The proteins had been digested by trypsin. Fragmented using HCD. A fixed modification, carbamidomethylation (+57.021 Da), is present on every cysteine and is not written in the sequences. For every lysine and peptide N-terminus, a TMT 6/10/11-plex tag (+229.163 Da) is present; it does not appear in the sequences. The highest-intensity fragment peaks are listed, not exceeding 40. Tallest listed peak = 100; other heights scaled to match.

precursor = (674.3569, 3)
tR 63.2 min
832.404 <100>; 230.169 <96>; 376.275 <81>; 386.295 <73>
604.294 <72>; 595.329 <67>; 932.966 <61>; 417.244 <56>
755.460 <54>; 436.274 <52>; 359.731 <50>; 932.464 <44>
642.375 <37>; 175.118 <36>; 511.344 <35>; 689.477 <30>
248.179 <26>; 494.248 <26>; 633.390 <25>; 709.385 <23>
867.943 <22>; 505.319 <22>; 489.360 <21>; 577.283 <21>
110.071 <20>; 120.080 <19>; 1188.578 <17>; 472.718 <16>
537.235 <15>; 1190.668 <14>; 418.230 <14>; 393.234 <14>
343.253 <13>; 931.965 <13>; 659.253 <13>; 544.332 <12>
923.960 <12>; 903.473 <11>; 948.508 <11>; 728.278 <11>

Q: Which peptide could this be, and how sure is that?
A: {"GMADIDIQDDKWR": "99%"}

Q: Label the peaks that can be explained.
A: 175.118: y1 | 230.169: cleaved tag | 359.731: y3 2+ | 417.244: y4 2+ | 418.230: b2 | 595.329: y7 2+ | 604.294: b4 | 709.385: y9 2+ | 832.404: b6 | 867.943: y12 2+ | 948.508: y5 | 1188.578: b9

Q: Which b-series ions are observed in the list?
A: b2, b4, b6 and b9.

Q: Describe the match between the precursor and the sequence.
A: m/z calculated: 674.3557. Resulting error: +1.7 ppm.